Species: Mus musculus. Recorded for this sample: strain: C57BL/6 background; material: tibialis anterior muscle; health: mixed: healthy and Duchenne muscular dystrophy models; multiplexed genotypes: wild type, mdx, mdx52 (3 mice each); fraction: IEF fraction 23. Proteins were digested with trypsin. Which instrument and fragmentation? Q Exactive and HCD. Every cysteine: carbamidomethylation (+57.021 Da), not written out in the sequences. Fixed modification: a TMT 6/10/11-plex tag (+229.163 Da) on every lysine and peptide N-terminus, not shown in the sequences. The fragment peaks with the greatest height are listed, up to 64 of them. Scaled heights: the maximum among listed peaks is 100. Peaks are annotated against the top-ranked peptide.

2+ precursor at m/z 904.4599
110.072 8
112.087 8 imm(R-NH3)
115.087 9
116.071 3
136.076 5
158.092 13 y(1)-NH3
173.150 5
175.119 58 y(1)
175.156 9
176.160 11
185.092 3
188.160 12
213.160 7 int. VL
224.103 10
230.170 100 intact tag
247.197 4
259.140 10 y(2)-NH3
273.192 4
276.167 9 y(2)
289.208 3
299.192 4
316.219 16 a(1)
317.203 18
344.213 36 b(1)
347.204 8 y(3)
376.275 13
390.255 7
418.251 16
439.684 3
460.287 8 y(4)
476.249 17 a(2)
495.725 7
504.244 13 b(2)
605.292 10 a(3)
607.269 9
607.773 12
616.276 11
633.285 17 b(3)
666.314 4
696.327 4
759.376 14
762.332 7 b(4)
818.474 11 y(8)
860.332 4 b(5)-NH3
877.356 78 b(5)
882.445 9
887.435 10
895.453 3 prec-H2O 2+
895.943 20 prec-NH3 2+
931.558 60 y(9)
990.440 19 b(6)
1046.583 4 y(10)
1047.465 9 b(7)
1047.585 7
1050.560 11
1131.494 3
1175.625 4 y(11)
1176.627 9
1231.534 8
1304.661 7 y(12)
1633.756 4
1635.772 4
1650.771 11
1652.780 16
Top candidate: NCEEDIGTTVLATR
Reliability: secure
Monoisotopic mass: 1806.8985 Da
Mass error: +3.7 ppm
Protein match: Pleckstrin and Sec7 domain containing 3 (Psd3, A0A1D5RMH7)
Species: Mus musculus
Order taken from the database: T8-V10